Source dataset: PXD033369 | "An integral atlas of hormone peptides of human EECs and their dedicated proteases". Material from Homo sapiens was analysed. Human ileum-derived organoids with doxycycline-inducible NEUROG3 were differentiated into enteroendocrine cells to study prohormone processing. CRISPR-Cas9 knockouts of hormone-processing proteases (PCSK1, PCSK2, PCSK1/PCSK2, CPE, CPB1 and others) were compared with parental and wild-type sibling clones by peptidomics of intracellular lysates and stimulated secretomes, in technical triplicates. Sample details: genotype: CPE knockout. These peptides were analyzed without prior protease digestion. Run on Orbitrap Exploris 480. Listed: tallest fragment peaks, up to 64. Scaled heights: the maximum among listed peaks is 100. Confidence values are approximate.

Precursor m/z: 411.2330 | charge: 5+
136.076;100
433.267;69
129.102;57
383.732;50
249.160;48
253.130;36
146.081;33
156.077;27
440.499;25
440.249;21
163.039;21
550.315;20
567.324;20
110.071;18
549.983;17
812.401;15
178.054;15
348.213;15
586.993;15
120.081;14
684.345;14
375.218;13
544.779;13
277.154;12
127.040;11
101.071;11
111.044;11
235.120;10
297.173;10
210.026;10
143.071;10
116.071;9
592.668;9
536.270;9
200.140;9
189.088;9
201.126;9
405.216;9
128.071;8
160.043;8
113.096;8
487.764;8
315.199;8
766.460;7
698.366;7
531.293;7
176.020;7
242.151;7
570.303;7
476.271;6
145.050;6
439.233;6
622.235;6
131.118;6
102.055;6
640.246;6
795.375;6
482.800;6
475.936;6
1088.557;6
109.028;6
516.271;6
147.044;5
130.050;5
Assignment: YLQGQRLDNVVAKKSVPH (0.99)
Elemental formula: C91H150N28O26 | Monoisotopic mass: 2051.1276 Da | Precursor error: +0.5 ppm | Intensity explained: 56% | Backbone bonds with an ion: 11 of 17 | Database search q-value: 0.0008 | Source protein: Neuroendocrine protein 7B2 (SCG5, P05408) | Location: 186-203 | Order not shown by the fragments: Y1-L2, G4-D8, S15-V16
Fragment assignments:
immonium Q 101.071
immonium H 110.071
immonium Y 136.076
y1 156.077
AK internal 200.140
y2-H2O 235.120
LQ internal 242.151
a2 249.160
y2 253.130
b2 277.154
y6^2 348.213
y7-NH3^2 375.218
y7^2 383.732
b3 405.216
y8^2 433.267
y4 439.233
y9^2 482.800
b8^2 487.764
b9-NH3^2 536.270
b9^2 544.779
y15^3 549.983
y15^3+i 550.315
y5 567.324
y16^3 592.668
y7 766.460
b9 1088.557